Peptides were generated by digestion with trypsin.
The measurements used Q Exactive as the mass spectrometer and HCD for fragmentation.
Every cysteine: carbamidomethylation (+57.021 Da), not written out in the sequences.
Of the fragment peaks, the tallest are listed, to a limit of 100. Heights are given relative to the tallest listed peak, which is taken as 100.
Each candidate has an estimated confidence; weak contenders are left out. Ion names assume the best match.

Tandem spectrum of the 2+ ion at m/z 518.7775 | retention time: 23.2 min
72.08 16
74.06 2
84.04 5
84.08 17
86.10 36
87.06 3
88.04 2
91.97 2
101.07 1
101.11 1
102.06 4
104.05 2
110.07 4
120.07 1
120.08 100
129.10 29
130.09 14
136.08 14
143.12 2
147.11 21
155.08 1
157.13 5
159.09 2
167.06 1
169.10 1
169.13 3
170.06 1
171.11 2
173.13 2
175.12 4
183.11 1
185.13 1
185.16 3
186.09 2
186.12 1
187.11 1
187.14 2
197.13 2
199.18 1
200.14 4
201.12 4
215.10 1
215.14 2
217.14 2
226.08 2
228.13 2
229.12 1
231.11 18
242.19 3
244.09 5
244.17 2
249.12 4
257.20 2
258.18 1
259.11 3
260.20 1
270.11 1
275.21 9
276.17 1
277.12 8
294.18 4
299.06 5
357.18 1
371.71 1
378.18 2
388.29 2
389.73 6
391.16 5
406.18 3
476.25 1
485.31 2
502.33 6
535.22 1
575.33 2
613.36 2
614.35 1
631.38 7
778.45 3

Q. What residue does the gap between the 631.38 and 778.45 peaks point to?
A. The spacing of 147.07 matches phenylalanine (F), whose residue mass is 147.07.

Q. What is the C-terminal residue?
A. Lysine, symbol K.

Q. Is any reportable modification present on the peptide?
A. Yes. On the peptide: cyclisation to pyroglutamate on the N-terminus.

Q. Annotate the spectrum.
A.
y1 +K: 147.11
y2 +K: 275.21
y3 +I: 388.29
y4 +N: 502.33
y5 +E: 631.38
y6 +F: 778.45
y6++: 389.73
b2 +[Gln->pyro-Glu]-QF: 259.11
b3 +F: 406.18
b4 +E: 535.22
y1-H2O: 129.10
y1-NH3: 130.09
y2-H2O: 257.20
y2-NH3: 258.18
y4-NH3: 485.31
y5-H2O: 613.36
y5-NH3: 614.35
a1: 84.04
a2: 231.11
a3: 378.18
int(NI-CO): 200.14
int(EN-H2O): 226.08
int(NI): 228.13
int(IK): 242.19
int(EN): 244.09
int(FE-CO): 249.12
int(FE): 277.12
int(ENI): 357.18
int(FEN): 391.16
K-NH3 immonium: 84.08
L/I immonium: 86.10
N immonium: 87.06
Q immonium: 101.07
K immonium: 101.11
E immonium: 102.06
F immonium: 120.08

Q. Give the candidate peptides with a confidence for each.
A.
1) [Gln->pyro-Glu]-QFFENIKK	99%

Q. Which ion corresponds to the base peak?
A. The ion at m/z 120.08 is F immonium, corresponding to the immonium ion of phenylalanine.

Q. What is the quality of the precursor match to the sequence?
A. The m/z calculates to 518.7767, so the error is +1.5 ppm.